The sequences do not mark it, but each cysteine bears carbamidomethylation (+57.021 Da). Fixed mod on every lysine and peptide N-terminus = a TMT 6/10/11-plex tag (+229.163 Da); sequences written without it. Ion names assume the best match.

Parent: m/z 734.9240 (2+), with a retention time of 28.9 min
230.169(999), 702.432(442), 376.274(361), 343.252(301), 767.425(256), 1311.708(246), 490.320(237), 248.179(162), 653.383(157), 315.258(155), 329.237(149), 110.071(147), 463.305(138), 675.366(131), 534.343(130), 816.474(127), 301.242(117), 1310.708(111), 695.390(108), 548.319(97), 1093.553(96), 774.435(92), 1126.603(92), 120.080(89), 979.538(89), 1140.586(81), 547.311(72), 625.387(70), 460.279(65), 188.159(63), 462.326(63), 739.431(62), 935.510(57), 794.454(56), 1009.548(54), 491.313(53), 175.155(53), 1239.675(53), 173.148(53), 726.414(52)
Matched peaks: y1 (376.274), y2 (463.305), y3 (534.343), y5 (702.432), y6 (816.474), y7 (979.538), y8 (1126.603), b1 (343.252), b2 (490.320), b3 (653.383), b4 (767.425), b6 (935.510), a1 (315.258), a2 (462.326), a3 (625.387), a4 (739.431), parent-NH3^2+ (726.414), imm F (120.080), whole tag (230.169)
Assignment: LFYNPAASK
Estimated probability: 0.90
Molecular formula: C64[13C]8H111N13[15N]2O17
Theoretical neutral mass: 1467.8491 Da
Mass error: -10.7 ppm
Intensity explained: 65%
Cleavages seen: 7 of 8
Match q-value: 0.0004
Precursor neutral mass: 1467.833 Da
Likely co-fragmented peptide: VMSQVFGDK/2 at m/z 734.91, with b2 (460.279), b3 (547.311), y3 (548.319), b4 (675.366), y4 (695.390), b5 (774.435), y5 (794.454), y7 (1009.548), b8 (1093.553), y8 (1140.586)

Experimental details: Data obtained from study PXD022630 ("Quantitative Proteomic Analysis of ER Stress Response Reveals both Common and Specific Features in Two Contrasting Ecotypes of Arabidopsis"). Organism: Arabidopsis thaliana. Digestion protease: trypsin. Acquisition details: instrument Q Exactive, fragmentation HCD.